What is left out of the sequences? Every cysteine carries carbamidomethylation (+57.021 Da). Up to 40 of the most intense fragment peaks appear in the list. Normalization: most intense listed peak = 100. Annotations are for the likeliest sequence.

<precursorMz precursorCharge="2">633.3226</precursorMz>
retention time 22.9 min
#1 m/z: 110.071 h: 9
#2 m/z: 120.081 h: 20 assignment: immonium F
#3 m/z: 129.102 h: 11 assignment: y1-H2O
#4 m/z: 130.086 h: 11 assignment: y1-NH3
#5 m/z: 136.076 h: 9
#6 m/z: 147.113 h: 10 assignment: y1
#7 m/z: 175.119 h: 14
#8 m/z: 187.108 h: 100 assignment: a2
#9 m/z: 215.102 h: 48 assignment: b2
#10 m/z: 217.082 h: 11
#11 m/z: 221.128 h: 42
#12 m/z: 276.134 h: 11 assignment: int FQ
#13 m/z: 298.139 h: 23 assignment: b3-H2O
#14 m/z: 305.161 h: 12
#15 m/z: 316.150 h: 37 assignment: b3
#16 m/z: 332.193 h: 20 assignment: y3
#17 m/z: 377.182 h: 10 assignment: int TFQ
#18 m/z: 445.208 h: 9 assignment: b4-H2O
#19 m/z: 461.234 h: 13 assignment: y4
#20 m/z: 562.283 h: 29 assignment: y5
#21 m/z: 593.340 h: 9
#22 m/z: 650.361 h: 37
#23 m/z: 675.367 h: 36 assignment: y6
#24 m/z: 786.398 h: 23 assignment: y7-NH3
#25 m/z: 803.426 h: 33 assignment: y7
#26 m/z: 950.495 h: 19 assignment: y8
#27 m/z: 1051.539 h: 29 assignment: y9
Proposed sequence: DVTFQLTENAK, probability 99%
Modifications: none; Molecular formula: C55H88N14O20; Calculated monoisotopic mass: 1264.6299 Da; Mass error: +0.6 ppm; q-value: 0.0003; Observed mass: 1264.631 Da; Residues whose order the peaks leave open: D1-V2, N9-A10

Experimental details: Experimental condition: material: biological traces on historical clothing; extract: SDS-PAGE single band, trypsin digest. The enzyme used for digestion was trypsin. These spectra were measured on Orbitrap Astral.